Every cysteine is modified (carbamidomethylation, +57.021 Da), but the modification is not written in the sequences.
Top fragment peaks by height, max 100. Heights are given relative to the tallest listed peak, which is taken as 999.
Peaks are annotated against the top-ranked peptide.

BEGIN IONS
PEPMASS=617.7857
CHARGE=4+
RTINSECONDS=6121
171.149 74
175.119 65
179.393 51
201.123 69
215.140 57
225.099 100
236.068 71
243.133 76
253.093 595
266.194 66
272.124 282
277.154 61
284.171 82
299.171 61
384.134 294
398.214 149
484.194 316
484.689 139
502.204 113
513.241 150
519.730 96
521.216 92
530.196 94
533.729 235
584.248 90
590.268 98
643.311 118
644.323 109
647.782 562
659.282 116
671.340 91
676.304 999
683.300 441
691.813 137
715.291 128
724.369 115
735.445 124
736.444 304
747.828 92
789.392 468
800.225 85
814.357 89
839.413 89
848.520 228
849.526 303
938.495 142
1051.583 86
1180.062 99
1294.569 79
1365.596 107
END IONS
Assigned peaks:
284.171 y2 +HK
398.214 y3 +N
513.241 y4 +D
676.304 y5 +Y
789.392 y6 +L
253.093 b2 +DH
384.134 b3 +M
584.248 b5 +VT
715.291 b6 +M
484.194 b8(2+) +HD
533.729 b9(2+) +V
590.268 b10(2+) +L
647.782 b11(2+) +D
1365.596 b12 +A
683.300 b12(2+)
659.282 y5-NH3
225.099 a2
201.123 internal-VT
277.154 internal-LY
530.196 internal-YDNH
Ranked matches:
- DHMVTMHDVLDAQWLYDNHK 0.99
PTMs: none | Molecular formula: C108H158N30O33S2 | Error: +3.6 ppm | Source protein: H/ACA ribonucleoprotein complex subunit DKC1 (Dkc1, Q9ESX5) | Organism: Mus musculus

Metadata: The specimen is from Mus musculus. Ten commonly used mouse syngeneic tumor models were characterised by proteomics, alongside genomics and transcriptomics, to compare them with human tumors for immuno-oncology model selection. Cells grown in vitro and tumors grown in immunocompetent strain-matched mice were split into membrane-enriched and soluble fractions. These runs are membrane fractions, one per model. Sample details: strain: LLCsr; tumor type: lung cancer; extract: membrane-enriched fraction. The peptides result from digestion with trypsin. Instrument: Q Exactive (fragmentation by HCD).